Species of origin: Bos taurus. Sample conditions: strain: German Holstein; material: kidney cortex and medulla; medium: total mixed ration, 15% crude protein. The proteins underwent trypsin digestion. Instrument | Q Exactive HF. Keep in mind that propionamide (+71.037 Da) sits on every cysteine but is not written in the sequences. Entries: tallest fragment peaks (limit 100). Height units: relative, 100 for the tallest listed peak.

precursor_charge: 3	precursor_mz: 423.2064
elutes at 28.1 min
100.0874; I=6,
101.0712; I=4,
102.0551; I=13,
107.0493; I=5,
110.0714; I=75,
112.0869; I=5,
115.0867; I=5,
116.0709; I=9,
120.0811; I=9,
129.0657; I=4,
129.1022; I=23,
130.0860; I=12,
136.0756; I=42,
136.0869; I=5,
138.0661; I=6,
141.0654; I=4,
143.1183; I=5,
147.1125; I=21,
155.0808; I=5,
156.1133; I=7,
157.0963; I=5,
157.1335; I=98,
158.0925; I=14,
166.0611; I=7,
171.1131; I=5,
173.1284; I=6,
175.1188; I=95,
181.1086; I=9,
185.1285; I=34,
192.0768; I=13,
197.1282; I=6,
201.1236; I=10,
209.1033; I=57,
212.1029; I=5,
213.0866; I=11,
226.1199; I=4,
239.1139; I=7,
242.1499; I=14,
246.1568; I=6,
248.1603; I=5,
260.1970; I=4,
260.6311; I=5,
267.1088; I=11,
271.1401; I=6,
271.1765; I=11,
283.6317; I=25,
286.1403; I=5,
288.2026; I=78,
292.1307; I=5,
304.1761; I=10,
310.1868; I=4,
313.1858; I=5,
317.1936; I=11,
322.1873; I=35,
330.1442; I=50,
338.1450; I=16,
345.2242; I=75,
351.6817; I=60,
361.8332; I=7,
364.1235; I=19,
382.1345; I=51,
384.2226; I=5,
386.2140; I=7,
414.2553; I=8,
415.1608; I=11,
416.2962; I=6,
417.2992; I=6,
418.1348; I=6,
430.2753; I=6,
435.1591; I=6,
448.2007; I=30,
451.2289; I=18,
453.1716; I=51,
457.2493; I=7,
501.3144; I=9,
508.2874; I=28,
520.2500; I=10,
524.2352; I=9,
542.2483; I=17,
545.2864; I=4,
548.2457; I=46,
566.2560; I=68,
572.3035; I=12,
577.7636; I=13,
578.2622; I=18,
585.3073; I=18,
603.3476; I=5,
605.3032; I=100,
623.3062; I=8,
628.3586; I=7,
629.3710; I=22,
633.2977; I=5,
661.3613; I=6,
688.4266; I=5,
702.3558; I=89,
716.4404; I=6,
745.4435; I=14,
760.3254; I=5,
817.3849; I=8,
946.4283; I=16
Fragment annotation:
| m/z | ion |
|---|---|
| 102.0551 | imm. E |
| 110.0714 | imm. H |
| 112.0869 | imm. R-NH3 |
| 136.0756 | imm. Y |
| 143.1183 | internal GL-CO |
| 157.1335 | a2 |
| 158.0925 | y1-NH3 |
| 171.1131 | internal GL |
| 175.1188 | y1 |
| 181.1086 | internal AH-CO |
| 185.1285 | b2 |
| 209.1033 | internal AH |
| 213.0866 | internal DP |
| 226.1199 | b4^2 |
| 239.1139 | internal HE-CO |
| 267.1088 | internal HE |
| 271.1765 | y2-NH3 |
| 283.6317 | b5^2 |
| 288.2026 | y2 |
| 304.1761 | b3-H2O |
| 322.1873 | b3 |
| 338.1450 | internal AHE |
| 345.2242 | y3 |
| 351.6817 | y6^2 |
| 361.8332 | y9^3 |
| 364.1235 | internal HED-H2O |
| 382.1345 | internal HED |
| 415.1608 | internal PD(-h2o)YG |
| 451.2289 | b4 |
| 453.1716 | internal AHED |
| 508.2874 | y4 |
| 542.2483 | y9^2 |
| 548.2457 | b5-H2O |
| 566.2560 | b5 |
| 577.7636 | y10^2 |
| 578.2622 | y10^2 iso1 |
| 605.3032 | y5 |
| 702.3558 | y6 |
| 760.3254 | b7 |
| 817.3849 | y7 |
| 946.4283 | y8 |
Possible identities:
1) LAHEDPD(-h2o)YGLR (0.90)
Mods: dehydration on D7; Formula: C56H82N16O18; Cleavages seen: 10 of 10; From protein: Catalase (CAT, P00432); Species: Bos taurus; Neutral mass: 1266.597 Da; Stretches of unproven order: none